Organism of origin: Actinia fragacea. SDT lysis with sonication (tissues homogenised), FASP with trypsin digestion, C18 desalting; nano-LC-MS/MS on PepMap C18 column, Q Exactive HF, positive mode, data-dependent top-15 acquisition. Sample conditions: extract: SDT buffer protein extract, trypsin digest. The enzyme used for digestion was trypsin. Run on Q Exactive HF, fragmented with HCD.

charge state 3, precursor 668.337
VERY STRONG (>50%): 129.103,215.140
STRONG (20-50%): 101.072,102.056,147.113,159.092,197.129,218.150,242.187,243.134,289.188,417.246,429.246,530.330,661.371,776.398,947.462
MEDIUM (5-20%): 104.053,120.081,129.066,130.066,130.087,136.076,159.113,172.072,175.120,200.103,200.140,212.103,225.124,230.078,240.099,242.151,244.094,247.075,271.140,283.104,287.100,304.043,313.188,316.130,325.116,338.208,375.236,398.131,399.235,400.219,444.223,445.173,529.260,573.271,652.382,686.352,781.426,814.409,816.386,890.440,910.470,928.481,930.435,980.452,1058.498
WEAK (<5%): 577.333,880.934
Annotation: 147.113 y1; 218.150 y2; 289.188 y3; 417.246 y4; 530.330 y5; 661.371 y6; 776.398 y7; 890.440 y8; 947.462 y9; 880.934 y15(2+); 243.134 b2; 400.219 b6(2+); 928.481 b7; 129.103 y1-H2O; 130.087 y1-NH3; 200.140 y2-H2O; 399.235 y4-H2O; 930.435 y9-NH3; 1058.498 y10-NH3; 529.260 y10-H2O(2+); 225.124 b2-H2O; 338.208 b3-H2O; 652.382 b5-H2O; 781.426 b6-H2O; 910.470 b7-H2O; 102.056 a1; 215.140 a2; 172.072 internal GN; 200.103 internal QA; 230.078 internal ND; 242.151 internal IQ; 242.187 internal LK; 247.075 internal DM; 271.140 internal QAA; 287.100 internal GND; 313.188 internal IQA; 316.130 internal WE; 444.223 internal KWE; 445.173 internal WEE; 573.271 internal KWEE; 101.072 imm(Q); 104.053 imm(M); 159.092 imm(W)
Top hit: EILKWEEQGNDMIQAAK, secure
Molecular formula: C87H139N23O29S
Share of listed intensity explained: 80%
Protein: Vinculin (LOC116293823, A0A6P8HPZ5)
Position in protein: 813-829